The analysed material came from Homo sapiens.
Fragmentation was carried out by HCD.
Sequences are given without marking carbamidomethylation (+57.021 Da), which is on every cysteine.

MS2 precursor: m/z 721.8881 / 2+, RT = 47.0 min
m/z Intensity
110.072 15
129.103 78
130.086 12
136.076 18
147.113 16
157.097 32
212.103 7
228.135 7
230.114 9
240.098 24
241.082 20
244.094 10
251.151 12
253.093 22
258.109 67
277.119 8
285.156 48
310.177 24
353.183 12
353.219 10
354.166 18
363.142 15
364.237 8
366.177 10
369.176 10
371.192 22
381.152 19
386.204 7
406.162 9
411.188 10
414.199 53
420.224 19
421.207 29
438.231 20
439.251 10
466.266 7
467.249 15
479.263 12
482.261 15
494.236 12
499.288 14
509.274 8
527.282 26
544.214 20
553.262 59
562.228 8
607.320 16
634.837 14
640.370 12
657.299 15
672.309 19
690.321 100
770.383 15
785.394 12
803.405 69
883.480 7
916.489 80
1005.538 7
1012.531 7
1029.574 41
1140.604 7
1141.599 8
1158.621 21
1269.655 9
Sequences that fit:
- GVQEIIIHDQYK	very high
Modified residues: none | Chemical formula: C65H103N17O20 | Monoisotopic mass: 1441.7565 Da | Precursor mass error: +3.5 ppm | Share of listed intensity explained: 84% | Source protein: Coagulation factor XI (F11, P03951) | Residues: 462-473 | Precursor neutral mass: 1441.762 Da | Order not fixed by the main ion series: G1-V2
What each peak is:
mz,ion
110.072,immonium H
129.103,a2+
130.086,y1-NH3+
136.076,immonium Y
147.113,y1+
157.097,b2+
228.135,internal VQ
230.114,internal QE-CO
240.098,internal QE-H2O
244.094,internal DQ
251.151,internal IH
253.093,internal HD
258.109,internal QE
285.156,b3+
310.177,y2+
353.183,internal QEI-H2O
364.237,internal IIH
366.177,internal IHD
371.192,internal QEI
381.152,internal HDQ
386.204,a4+
414.199,b4+
420.224,y3-H2O+
421.207,y3-NH3+
438.231,y3+
479.263,internal IIHD
494.236,internal IHDQ
499.288,a5+
509.274,b5-H2O+
527.282,b5+
544.214,internal HDQY
553.262,y4+
634.837,y10-H2O++
640.370,b6+
672.309,y5-H2O+
690.321,y5+
785.394,y6-H2O+
803.405,y6+
916.489,y7+
1005.538,b9+
1029.574,y8+
1140.604,y9-H2O+
1141.599,y9-NH3+
1158.621,y9+
1269.655,y10-NH3+